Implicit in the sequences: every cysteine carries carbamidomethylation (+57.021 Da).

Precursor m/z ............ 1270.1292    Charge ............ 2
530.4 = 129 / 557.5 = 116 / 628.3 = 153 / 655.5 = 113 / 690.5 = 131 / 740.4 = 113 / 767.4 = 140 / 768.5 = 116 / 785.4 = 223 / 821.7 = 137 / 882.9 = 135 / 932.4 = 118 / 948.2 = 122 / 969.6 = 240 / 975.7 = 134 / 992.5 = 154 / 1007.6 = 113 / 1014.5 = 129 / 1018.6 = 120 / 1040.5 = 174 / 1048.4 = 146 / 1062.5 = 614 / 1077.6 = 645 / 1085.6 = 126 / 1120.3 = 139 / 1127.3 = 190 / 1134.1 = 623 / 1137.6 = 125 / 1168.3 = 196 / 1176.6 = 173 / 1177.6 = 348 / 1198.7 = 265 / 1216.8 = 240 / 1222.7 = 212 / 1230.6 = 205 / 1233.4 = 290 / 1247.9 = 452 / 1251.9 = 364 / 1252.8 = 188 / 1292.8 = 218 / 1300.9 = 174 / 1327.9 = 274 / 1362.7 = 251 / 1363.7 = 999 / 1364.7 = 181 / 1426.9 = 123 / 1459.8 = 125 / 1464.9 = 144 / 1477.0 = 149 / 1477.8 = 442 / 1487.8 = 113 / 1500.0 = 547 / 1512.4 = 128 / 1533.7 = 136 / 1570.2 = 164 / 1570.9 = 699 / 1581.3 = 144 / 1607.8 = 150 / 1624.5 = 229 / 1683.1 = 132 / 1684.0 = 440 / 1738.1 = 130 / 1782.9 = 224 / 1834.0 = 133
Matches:
* ASNPEEEVIAK[+8.0142]ADDSAEFAALAFK[+8.0142] (prob. 99%)
Calculated monoisotopic mass: 2538.2461 Da
Bond coverage: 12 of 23
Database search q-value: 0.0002
Protein: Elongation factor G (fusA, A6QEJ9)
Peaks accounted for:
530.4 = 129 = unknown / 557.5 = 116 = y5 / 628.3 = 153 = b6 or y6 / 655.5 = 113 = unknown / 690.5 = 131 = unknown / 740.4 = 113 = b7-NH3 / 767.4 = 140 = unknown / 768.5 = 116 = unknown / 785.4 = 223 = unknown / 821.7 = 137 = unknown / 882.9 = 135 = unknown / 932.4 = 118 = unknown / 948.2 = 122 = unknown / 969.6 = 240 = b9 / 975.7 = 134 = y9 / 992.5 = 154 = unknown / 1007.6 = 113 = unknown / 1014.5 = 129 = unknown / 1018.6 = 120 = unknown / 1040.5 = 174 = b10 / 1048.4 = 146 = unknown / 1062.5 = 614 = y10 / 1077.6 = 645 = unknown / 1085.6 = 126 = y20^2 / 1120.3 = 139 = unknown / 1127.3 = 190 = unknown / 1134.1 = 623 = y21^2 / 1137.6 = 125 = unknown / 1168.3 = 196 = unknown / 1176.6 = 173 = b11 / 1177.6 = 348 = y11 / 1198.7 = 265 = unknown / 1216.8 = 240 = unknown / 1222.7 = 212 = unknown / 1230.6 = 205 = b12-NH3 / 1233.4 = 290 = unknown / 1247.9 = 452 = b12 / 1251.9 = 364 = unknown / 1252.8 = 188 = unknown / 1292.8 = 218 = y12 / 1300.9 = 174 = unknown / 1327.9 = 274 = unknown / 1362.7 = 251 = b13 / 1363.7 = 999 = y13 / 1364.7 = 181 = y13 13C / 1426.9 = 123 = unknown / 1459.8 = 125 = b14-H2O / 1464.9 = 144 = unknown / 1477.0 = 149 = unknown / 1477.8 = 442 = b14 / 1487.8 = 113 = unknown / 1500.0 = 547 = y14 / 1512.4 = 128 = unknown / 1533.7 = 136 = unknown / 1570.2 = 164 = unknown / 1570.9 = 699 = y15 / 1581.3 = 144 = unknown / 1607.8 = 150 = unknown / 1624.5 = 229 = unknown / 1683.1 = 132 = unknown / 1684.0 = 440 = y16 / 1738.1 = 130 = unknown / 1782.9 = 224 = y17 / 1834.0 = 133 = unknown

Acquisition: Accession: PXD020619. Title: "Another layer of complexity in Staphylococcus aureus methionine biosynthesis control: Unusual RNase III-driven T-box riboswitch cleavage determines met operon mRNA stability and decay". Species sampled: Staphylococcus aureus subsp. aureus str. Newman. Experimental condition: strain: Newman; material: cells; medium: chemically defined medium without methionine; treatment: methionine addition after methionine deprivation; dose: 10 mM methionine. Enzymatic digestion was performed using trypsin. Fragment tolerance: 0.5 m/z.